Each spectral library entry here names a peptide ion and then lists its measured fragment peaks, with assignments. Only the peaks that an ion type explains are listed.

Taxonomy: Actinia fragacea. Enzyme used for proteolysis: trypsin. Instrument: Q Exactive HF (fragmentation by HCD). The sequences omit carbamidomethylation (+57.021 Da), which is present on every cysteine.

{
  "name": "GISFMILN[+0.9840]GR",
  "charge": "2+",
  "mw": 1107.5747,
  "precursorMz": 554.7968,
  "masses": [104.053, 120.081, 143.118, 171.113, 173.129, 175.119, 199.181, 201.124, 207.113, 227.176, 232.141, 235.108, 240.135, 258.145, 347.168, 366.148, 443.226, 460.252, 573.336, 704.375, 851.447, 938.476],
  "heights": [168, 554, 999, 466, 82, 183, 63, 126, 377, 94, 862, 215, 183, 194, 425, 121, 101, 505, 571, 604, 188, 452],
  "assignment": ["Imm-M", "Imm-F", "a2", "b2", "int(IS-28)", "y1", "int(IL-28)", "int(IS)", "int(SF-28)", "int(IL)", "y2", "int(SF)", "b3-18", "b3", "y3", "int(SFM)", "y4-17", "y4", "y5", "y6", "y7", "y8"]
}
Assignment confidence: high

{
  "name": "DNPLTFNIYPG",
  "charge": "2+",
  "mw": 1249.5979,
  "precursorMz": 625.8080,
  "masses": [120.081, 136.076, 173.092, 183.150, 200.140, 202.082, 211.144, 213.051, 228.135, 230.077, 262.119, 294.181, 312.192, 327.130, 336.155, 363.167, 375.202, 391.197, 412.219, 440.214, 476.250, 523.252, 524.231, 541.261, 573.304, 670.319, 686.388, 785.345, 802.373, 897.445, 898.435, 915.457],
  "heights": [72, 380, 999, 42, 20, 20, 27, 22, 40, 97, 32, 64, 51, 59, 66, 43, 30, 23, 26, 42, 24, 33, 21, 26, 68, 48, 66, 20, 29, 18, 20, 42],
  "assignment": ["Imm-F", "Imm-Y", "y2", "int(PL-28)", "int(NI-28)", "a2", "int(PL)", "b2-17", "int(NI)", "b2", "int(FN)", "int(PLT-18)", "int(PLT)", "b3", "y3", "int(TFN)", "int(FNI)", "int(NIY)", "a4", "b4", "int(LTFN)", "b5-18", "b5-17", "b5", "int(PLTFN)", "b6-18", "int(PLTFNI)", "b7-17", "b7", "b8-18", "b8-17", "b8"]
}
Assignment confidence: high